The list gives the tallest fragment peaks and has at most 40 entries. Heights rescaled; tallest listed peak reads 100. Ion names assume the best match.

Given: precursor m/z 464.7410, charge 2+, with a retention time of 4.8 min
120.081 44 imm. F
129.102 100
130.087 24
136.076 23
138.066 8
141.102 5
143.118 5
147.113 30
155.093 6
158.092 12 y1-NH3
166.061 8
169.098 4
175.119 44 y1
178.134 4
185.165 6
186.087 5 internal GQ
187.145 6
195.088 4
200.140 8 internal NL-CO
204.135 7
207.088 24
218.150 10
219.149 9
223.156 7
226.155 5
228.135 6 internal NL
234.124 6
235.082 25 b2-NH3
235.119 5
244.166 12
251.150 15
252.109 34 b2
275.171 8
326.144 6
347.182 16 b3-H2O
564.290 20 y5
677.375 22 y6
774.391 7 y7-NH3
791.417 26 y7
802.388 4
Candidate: HNLGFGQR
Chance of being right: 99%
Other candidates: nothing close
Modifications: none; Calculated mass: 927.4675 Da; Backbone bonds with an ion: 4 of 7; Precursor neutral mass: 927.467 Da

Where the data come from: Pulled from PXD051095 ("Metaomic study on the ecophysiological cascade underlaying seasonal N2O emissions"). Sample conditions: organism: wastewater treatment plant microbial community; extract: total protein, tryptic peptides. The protease used was trypsin. These are HCD spectra acquired on Q Exactive Plus.